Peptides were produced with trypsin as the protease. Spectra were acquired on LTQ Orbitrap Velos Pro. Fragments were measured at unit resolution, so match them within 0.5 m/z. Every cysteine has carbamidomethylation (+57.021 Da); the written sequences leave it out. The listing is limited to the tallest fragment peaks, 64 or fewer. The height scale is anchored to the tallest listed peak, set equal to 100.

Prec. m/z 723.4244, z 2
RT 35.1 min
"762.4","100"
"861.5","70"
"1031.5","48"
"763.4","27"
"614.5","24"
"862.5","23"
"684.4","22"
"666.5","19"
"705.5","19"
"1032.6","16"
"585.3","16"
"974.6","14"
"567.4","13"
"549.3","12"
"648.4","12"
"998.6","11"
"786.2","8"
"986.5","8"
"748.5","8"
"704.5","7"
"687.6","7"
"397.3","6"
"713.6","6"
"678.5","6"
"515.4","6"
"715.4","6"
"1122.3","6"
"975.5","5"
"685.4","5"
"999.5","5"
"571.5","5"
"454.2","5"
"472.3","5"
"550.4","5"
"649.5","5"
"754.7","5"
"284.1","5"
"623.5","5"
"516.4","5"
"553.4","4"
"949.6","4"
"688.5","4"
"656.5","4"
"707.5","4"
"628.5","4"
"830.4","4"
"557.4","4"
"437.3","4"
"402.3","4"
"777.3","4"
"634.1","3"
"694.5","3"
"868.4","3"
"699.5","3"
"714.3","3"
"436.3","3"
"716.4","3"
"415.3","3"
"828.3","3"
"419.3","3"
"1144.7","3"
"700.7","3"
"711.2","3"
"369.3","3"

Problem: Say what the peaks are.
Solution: y6 762.4 | y7 861.5 | y9 1031.5 | y6 13C 763.4 | y11-H2O^2 614.5 | y7 13C 862.5 | b7 684.4 | b7-H2O 666.5 | y9 13C 1032.6 | b6 585.3 | y8 974.6 | b6-H2O 567.4 | y4-NH3 549.3 | y5-NH3 648.4 | b4-H2O 397.3 | y8 13C 975.5 | b7 13C 685.4 | b5-H2O 454.2 | b5 472.3 | y4-NH3 13C 550.4 | y5-NH3 13C 649.5 | a6 557.4 | y3 437.3 | b4 415.3 | y3-H2O 419.3 | y10 1144.7

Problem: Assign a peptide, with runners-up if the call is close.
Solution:
* LSTLGIVPVEVYR - 99%

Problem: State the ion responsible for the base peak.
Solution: At m/z 762.4: y6, corresponding to the last 6 residues (PVEVYR), charge 1+.

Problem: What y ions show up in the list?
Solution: y3, y6, y7, y8, y9 and y10.